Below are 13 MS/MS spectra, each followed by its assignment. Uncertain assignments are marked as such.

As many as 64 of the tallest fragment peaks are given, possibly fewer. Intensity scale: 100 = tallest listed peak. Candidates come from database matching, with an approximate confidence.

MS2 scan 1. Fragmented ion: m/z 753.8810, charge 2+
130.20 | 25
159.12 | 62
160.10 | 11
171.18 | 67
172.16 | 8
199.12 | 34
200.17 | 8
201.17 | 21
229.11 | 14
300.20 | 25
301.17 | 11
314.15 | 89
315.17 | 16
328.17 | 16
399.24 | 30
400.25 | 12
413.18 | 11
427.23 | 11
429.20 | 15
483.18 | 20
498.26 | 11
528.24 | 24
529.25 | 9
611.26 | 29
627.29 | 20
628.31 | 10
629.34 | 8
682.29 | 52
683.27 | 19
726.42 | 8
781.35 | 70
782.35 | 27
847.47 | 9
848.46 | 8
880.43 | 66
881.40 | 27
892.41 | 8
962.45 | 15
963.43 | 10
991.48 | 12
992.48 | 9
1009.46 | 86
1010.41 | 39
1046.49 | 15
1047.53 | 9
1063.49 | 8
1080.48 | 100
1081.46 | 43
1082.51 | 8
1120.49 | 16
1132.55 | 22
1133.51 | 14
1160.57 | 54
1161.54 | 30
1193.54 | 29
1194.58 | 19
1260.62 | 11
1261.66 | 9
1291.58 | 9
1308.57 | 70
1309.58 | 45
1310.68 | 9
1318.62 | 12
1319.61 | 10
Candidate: none found

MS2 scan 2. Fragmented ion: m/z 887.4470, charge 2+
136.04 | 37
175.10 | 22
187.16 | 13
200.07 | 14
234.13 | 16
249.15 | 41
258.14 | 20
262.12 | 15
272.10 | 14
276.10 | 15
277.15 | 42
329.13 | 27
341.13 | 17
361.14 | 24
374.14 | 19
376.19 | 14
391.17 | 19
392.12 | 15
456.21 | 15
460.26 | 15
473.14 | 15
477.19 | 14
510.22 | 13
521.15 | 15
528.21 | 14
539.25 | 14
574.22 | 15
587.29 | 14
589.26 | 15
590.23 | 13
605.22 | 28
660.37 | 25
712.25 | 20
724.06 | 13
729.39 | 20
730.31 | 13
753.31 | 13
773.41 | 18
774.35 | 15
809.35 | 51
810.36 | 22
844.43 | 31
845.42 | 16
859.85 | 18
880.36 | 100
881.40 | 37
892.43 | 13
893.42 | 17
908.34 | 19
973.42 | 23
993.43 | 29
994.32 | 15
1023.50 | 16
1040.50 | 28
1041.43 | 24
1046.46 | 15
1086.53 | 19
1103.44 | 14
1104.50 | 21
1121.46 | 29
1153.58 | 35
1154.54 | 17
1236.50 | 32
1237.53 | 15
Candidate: VSDGNTNLEAIAEAIEK
Match confidence: fairly confident
Other possibilities: none found
Modified residues: none
Theoretical neutral mass: 1772.8792 Da
Explained intensity: 20%
Ions assigned: y2 276.10 | y4 460.26 | y5 589.26 | y6 660.37 | y7 773.41 | y8 844.43 | y9 973.42 | y10 1086.53 | b2 187.16 | b5 473.14 | b6 574.22 | y2-H2O 258.14 | b4-H2O 341.13 | b5-NH3 456.21 | y8 isotope 845.42

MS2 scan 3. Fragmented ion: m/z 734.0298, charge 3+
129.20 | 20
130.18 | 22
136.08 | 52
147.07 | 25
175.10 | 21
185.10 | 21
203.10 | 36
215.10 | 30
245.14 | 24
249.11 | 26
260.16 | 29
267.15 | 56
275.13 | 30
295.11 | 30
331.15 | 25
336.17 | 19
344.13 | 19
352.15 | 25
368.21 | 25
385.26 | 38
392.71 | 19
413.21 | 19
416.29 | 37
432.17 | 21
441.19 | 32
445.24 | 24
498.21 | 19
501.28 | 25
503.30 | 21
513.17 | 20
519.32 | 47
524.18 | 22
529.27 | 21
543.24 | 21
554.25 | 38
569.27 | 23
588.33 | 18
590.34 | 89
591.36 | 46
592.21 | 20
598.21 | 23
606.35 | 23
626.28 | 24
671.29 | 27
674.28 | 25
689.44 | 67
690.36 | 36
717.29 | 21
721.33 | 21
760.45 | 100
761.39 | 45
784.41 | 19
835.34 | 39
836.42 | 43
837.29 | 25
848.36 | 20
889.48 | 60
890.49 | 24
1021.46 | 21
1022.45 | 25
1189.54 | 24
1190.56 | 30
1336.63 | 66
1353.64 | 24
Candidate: M[+15.9949]FGFVHLYN[+0.9840]GQEAVSSGVIK
Match confidence: fairly confident
Other possibilities: none found
Modified residues: oxidation on M1 and deamidation on N9
Theoretical neutral mass: 2199.0670 Da
Explained intensity: 44%
Ions assigned: y1 147.07 | y2 260.16 | y4 416.29 | y5 503.30 | y6 590.34 | y7 689.44 | y8 760.45 | y9 889.48 | y9++ 445.24 | y12 1189.54 | b2 295.11 | b3 352.15 | b5 598.21 | b6++ 368.21 | b7 848.36 | b6-H2O 717.29 | a2 267.15 | Y immonium 136.08 | y6 isotope 591.36 | y7 isotope 690.36 | y8 isotope 761.39 | y9 isotope 890.49

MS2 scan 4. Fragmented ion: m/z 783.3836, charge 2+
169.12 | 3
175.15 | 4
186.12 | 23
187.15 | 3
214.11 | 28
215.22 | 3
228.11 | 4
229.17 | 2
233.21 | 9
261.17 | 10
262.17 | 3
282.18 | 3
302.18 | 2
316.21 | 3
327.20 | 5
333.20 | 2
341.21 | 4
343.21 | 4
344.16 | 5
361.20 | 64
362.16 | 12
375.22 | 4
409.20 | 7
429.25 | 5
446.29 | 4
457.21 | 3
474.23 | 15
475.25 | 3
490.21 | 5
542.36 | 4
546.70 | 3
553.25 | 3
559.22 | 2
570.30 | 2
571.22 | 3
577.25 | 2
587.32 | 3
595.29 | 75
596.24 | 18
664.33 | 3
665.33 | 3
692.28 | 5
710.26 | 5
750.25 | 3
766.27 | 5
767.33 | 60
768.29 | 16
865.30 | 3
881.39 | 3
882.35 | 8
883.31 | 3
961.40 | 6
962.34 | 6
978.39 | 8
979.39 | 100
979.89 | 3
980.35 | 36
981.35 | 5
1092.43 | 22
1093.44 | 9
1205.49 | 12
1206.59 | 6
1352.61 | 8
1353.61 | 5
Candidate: NVFLLPDGN[+0.9840]GEFSR
Match confidence: confident
Other possibilities: none found
Modified residues: deamidation on N9
Theoretical neutral mass: 1564.7522 Da
Explained intensity: 80%
Ions assigned: y1 175.15 | y2 262.17 | y3 409.20 | y5 595.29 | y6 710.26 | y7 767.33 | y8 882.35 | y9 979.39 | y9++ 490.21 | y10 1092.43 | y10++ 546.70 | y11 1205.49 | y12 1352.61 | b2 214.11 | b3 361.20 | b4 474.23 | b5 587.32 | y5-H2O 577.25 | y6-H2O 692.28 | y7-NH3 750.25 | y8-NH3 865.30 | y9-H2O 961.40 | y9-NH3 962.34 | b3-H2O 343.21 | b3-NH3 344.16 | b4-NH3 457.21 | b5-NH3 570.30 | a2 186.12 | a3 333.20 | a4 446.29 | b3 isotope 362.16 | b4 isotope 475.25 | y5 isotope 596.24 | y7 isotope 768.29 | y8 isotope 883.31 | y10 isotope 1093.44 | y11 isotope 1206.59 | y12 isotope 1353.61

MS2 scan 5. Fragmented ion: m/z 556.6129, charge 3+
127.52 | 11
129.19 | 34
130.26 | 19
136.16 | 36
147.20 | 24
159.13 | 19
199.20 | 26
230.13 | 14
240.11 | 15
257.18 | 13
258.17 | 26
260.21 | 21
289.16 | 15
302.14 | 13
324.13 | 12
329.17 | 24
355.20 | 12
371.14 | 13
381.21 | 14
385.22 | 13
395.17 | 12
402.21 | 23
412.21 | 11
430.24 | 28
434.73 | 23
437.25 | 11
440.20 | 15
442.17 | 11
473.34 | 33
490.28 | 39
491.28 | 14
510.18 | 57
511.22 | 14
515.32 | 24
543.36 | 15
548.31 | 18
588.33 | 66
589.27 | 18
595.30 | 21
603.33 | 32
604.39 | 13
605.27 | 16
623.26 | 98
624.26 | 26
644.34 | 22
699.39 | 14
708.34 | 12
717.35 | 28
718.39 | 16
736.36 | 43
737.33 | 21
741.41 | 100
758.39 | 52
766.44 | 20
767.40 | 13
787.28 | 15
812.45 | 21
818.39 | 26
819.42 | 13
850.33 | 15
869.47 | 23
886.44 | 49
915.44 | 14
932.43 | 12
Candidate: DAGHELLNTEN[+0.9840]NVIK
Match confidence: fairly confident
Other possibilities: DAGHELLNTENN[+0.9840]VIK (doubtful)
Modified residues: deamidation on N11
Theoretical neutral mass: 1666.8162 Da
Explained intensity: 50%
Ions assigned, assuming the first: y1 147.20 | y2 260.21 | y4 473.34 | y5 588.33 | y6 717.35 | y7 818.39 | y8 932.43 | y11++ 644.34 | y13++ 741.41 | b4 381.21 | b5 510.18 | b6 623.26 | b7 736.36 | b8 850.33 | y1-H2O 129.19 | y6-H2O 699.39 | y8-NH3 915.44 | b6-H2O 605.27 | a2 159.13 | a6 595.30 | b5 isotope 511.22 | y5 isotope 589.27 | b6 isotope 624.26 | b7 isotope 737.33 | y7 isotope 819.42

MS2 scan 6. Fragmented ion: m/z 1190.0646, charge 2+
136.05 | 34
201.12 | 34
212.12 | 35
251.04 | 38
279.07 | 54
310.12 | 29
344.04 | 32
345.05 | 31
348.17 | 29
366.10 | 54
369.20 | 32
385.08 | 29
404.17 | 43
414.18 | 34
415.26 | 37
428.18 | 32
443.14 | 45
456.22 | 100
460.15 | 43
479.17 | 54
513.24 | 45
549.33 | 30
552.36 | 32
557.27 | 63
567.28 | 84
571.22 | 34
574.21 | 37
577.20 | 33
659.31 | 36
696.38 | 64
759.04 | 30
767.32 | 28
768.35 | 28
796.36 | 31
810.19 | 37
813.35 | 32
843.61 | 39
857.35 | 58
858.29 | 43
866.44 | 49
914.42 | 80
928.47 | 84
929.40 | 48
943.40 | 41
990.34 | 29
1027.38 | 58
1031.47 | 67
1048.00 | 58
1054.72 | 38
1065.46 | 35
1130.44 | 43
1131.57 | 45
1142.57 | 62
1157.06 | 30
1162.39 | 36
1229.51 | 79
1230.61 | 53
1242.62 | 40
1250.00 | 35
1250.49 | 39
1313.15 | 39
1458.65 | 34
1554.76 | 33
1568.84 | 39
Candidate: LSYDVTQDDLSEVFAEYGTVK
Match confidence: fairly confident
Other possibilities: none found
Modified residues: none
Theoretical neutral mass: 2378.1166 Da
Explained intensity: 23%
Ions assigned: y4 404.17 | y5 567.28 | y6 696.38 | y7 767.32 | y8 914.42 | y10 1142.57 | y11 1229.51 | b2 201.12 | b4 479.17 | y5-H2O 549.33 | Y immonium 136.05 | y11 isotope 1230.61

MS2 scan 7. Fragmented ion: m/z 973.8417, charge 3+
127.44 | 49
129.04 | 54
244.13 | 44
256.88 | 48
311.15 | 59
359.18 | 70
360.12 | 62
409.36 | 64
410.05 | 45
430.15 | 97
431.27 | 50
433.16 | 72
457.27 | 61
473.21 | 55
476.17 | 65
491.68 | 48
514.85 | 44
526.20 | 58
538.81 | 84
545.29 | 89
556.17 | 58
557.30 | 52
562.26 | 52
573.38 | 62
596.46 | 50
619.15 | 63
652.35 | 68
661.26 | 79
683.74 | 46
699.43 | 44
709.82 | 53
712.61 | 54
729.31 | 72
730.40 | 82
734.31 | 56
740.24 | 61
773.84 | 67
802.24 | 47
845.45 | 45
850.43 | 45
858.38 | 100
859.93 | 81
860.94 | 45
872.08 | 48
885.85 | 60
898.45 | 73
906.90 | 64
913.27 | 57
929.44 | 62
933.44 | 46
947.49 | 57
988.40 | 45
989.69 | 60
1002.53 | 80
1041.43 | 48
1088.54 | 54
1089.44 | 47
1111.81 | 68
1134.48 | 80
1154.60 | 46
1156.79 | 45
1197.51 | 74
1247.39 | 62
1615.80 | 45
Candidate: VPALNTHPVFINDLADLVMEALDAPSR selected as M+1
Match confidence: confident
Other possibilities: none found
Modified residues: none
Theoretical neutral mass: 2917.5008 Da
Explained intensity: 24%
Ions assigned: y3 359.18 | y4 430.15 | y5 545.29 | y7 729.31 | y8 858.38 | y10 1088.54 | y15 1615.80 | b9 929.44 | b10++ 538.81 | b12++ 652.35 | b13++ 709.82 | b15++ 802.24 | b16++ 859.93

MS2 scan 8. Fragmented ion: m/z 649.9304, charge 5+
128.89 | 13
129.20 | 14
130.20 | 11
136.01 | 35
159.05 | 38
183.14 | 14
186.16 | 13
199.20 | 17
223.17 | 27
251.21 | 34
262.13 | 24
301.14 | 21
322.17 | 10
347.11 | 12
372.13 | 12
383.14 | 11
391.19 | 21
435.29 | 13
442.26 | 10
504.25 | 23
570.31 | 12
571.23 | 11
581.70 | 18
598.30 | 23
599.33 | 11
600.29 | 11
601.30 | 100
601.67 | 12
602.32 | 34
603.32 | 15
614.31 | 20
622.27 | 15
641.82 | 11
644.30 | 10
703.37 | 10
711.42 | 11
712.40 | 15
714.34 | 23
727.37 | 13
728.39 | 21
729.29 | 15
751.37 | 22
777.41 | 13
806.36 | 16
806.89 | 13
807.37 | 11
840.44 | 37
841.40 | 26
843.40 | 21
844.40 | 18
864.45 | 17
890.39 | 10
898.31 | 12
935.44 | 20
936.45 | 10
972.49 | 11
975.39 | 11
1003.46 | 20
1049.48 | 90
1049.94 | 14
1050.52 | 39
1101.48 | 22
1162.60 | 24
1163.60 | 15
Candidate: IIAHYLEYWDGSGKPDGLKEEEIPIESR selected as M+1
Match confidence: confident
Other possibilities: none found
Modified residues: none
Theoretical neutral mass: 3243.6088 Da
Explained intensity: 39%
Ions assigned: y2 262.13 | y3 391.19 | y4 504.25 | y5 601.30 | y5++ 301.14 | y6 714.34 | y7 843.40 | y8 972.49 | y9 1101.48 | y14++ 806.36 | b4 435.29 | b5 598.30 | b6 711.42 | b7 840.44 | b8 1003.46 | a2 199.20 | a5 570.31 | Y immonium 136.01 | W immonium 159.05 | b5 isotope 599.33

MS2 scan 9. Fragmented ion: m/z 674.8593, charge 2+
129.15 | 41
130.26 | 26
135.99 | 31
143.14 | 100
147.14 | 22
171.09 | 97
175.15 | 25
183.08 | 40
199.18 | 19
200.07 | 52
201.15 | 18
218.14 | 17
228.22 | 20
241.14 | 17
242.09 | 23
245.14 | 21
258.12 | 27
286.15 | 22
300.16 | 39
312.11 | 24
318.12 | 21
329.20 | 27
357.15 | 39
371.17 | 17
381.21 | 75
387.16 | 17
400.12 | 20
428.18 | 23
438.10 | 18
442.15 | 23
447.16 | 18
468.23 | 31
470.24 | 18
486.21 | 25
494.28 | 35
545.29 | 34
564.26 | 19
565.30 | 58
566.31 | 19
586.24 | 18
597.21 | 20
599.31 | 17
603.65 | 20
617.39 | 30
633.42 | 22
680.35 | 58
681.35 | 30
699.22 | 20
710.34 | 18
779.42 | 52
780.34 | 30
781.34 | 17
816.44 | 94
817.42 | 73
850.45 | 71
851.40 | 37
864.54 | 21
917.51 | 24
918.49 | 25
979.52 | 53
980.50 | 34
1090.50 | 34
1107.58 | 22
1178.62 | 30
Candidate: AVAQEAVDAIYAK
Match confidence: confident
Other possibilities: none found
Modified residues: none
Theoretical neutral mass: 1347.7034 Da
Explained intensity: 47%
Ions assigned: y1 147.14 | y2 218.14 | y3 381.21 | y4 494.28 | y5 565.30 | y6 680.35 | y7 779.42 | y8 850.45 | y9 979.52 | y10 1107.58 | y11 1178.62 | b2 171.09 | b3 242.09 | y1-H2O 129.15 | y2-H2O 200.07 | a2 143.14 | Y immonium 135.99 | y5 isotope 566.31 | y6 isotope 681.35 | y7 isotope 780.34 | y8 isotope 851.40 | y9 isotope 980.50

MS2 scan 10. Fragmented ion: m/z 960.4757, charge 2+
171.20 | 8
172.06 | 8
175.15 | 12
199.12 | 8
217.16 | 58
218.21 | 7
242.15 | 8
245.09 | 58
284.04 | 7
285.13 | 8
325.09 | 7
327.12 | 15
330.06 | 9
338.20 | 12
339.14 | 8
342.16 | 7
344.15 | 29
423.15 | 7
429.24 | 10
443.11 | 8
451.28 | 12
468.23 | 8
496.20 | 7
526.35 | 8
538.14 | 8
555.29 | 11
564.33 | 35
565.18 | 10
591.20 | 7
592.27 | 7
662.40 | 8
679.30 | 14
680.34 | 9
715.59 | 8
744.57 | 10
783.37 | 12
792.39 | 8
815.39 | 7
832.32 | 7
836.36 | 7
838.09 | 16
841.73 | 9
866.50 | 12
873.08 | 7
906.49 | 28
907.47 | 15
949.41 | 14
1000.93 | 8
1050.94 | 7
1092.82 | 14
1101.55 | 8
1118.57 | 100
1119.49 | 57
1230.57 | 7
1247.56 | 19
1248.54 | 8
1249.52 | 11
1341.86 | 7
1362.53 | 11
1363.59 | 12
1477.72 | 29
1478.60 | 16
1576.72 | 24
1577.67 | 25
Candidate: MLVVDDEPDNLDLLYR
Match confidence: confident
Other possibilities: none found
Modified residues: none
Theoretical neutral mass: 1918.9346 Da
Explained intensity: 65%
Ions assigned: y1 175.15 | y2 338.20 | y3 451.28 | y4 564.33 | y5 679.30 | y6 792.39 | y7 906.49 | y9 1118.57 | y10 1247.56 | y11 1362.53 | y12 1477.72 | y13 1576.72 | b2 245.09 | b3 344.15 | b4 443.11 | y5-NH3 662.40 | y9-NH3 1101.55 | y10-NH3 1230.57 | b3-NH3 327.12 | a2 217.16 | y4 isotope 565.18 | y7 isotope 907.47 | y9 isotope 1119.49 | y10 isotope 1248.54 | y12 isotope 1478.60 | y13 isotope 1577.67

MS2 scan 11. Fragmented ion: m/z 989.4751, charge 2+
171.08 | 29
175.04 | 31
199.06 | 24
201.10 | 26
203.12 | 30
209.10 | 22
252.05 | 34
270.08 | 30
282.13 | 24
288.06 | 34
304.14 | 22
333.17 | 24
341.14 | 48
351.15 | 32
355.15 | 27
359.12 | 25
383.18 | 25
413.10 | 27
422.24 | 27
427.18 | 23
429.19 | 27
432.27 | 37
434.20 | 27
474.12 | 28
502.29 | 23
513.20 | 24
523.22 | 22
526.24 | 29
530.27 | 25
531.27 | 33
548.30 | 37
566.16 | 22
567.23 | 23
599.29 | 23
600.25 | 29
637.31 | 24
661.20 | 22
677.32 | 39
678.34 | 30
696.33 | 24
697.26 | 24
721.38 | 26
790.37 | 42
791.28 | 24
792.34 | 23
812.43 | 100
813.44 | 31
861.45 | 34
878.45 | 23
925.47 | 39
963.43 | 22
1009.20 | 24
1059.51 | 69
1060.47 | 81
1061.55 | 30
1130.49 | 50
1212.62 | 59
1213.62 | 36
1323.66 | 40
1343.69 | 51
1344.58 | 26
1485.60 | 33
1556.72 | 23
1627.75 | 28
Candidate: EPTFC[+57.0215]MGDDIPLAVLSGR
Match confidence: fairly confident
Other possibilities: none found
Modified residues: carbamidomethylation on C5
Theoretical neutral mass: 1976.9336 Da
Explained intensity: 25%
Ions assigned: y1 175.04 | y4 432.27 | y5 531.27 | y8 812.43 | y9 925.47 | y12 1212.62 | y13 1343.69 | y5-H2O 513.20 | b2-H2O 209.10 | a2 199.06 | y8 isotope 813.44 | y12 isotope 1213.62 | y13 isotope 1344.58

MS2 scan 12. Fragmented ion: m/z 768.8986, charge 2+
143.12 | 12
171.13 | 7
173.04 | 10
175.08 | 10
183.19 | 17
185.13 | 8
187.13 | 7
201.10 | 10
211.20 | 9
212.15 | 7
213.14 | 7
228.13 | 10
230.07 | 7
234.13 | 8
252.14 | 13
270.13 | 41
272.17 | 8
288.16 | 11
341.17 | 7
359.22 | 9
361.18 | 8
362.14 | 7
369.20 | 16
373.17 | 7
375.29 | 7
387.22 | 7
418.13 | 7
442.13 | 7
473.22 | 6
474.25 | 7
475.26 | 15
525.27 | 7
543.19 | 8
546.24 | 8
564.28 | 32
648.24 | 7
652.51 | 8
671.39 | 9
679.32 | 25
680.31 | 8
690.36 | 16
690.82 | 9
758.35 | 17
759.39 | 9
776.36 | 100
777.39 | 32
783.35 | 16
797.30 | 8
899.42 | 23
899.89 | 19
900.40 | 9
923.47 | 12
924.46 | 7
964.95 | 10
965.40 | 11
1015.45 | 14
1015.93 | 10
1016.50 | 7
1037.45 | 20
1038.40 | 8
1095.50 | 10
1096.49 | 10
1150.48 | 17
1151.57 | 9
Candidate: VSTVINFPN[+0.9840]GTATSK
Match confidence: confident
Other possibilities: none found
Modified residues: deamidation on N9
Theoretical neutral mass: 1535.7831 Da
Explained intensity: 49%
Ions assigned: y2 234.13 | y6 564.28 | y7 679.32 | y8 776.36 | y9 923.47 | y10 1037.45 | y11 1150.48 | b2 187.13 | b3 288.16 | b4 387.22 | y6-H2O 546.24 | y8-H2O 758.35 | b3-H2O 270.13 | b4-H2O 369.20 | a4 359.22 | y7 isotope 680.31 | y8-H2O isotope 759.39 | y8 isotope 777.39 | y9 isotope 924.46 | y10 isotope 1038.40 | y11 isotope 1151.57

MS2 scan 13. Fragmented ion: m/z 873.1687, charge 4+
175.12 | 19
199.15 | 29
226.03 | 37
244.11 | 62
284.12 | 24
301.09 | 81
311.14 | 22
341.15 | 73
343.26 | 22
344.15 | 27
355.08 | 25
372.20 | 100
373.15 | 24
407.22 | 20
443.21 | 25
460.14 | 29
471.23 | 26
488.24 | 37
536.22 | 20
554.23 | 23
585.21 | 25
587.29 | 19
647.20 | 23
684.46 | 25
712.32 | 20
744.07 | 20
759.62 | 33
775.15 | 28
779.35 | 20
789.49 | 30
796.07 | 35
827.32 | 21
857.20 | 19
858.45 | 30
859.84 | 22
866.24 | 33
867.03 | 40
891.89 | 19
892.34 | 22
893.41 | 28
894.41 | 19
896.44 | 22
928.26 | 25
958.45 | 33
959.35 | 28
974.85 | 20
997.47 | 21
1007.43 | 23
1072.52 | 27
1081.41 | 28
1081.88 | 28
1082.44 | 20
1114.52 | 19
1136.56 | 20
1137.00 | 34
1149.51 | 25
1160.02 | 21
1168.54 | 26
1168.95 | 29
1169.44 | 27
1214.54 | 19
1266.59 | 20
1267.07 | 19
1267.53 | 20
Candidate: NEGAVPQDFPVPFAHTPSFVGSHITGYDN[+0.9840]M[+15.9949]LK
Match confidence: fairly confident
Other possibilities: none found
Modified residues: deamidation on N29 and oxidation on M30
Theoretical neutral mass: 3488.6347 Da
Explained intensity: 31%
Ions assigned: y3 407.22 | y16++ 891.89 | y21++ 1168.54 | y27+++ 1007.43 | b2 244.11 | b3 301.09 | b4 372.20 | b5 471.23 | b2-H2O 226.03 | b3-NH3 284.12 | b11-H2O 1136.56 | a4 344.15 | a5 443.21 | y8 or b9 958.45 | y23++ or b24++ 1266.59 | b4 isotope 373.15

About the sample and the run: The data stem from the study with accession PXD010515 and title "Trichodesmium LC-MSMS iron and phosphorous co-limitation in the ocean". The sample under study is from Trichodesmium erythraeum IMS101. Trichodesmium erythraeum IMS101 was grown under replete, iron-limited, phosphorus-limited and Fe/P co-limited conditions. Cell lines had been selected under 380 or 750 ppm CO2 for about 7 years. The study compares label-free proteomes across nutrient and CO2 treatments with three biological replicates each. Sample conditions: strain: IMS101. The protease here was trypsin. Data were collected on Orbitrap Fusion. Expect fragment mass errors of up to 0.5 m/z.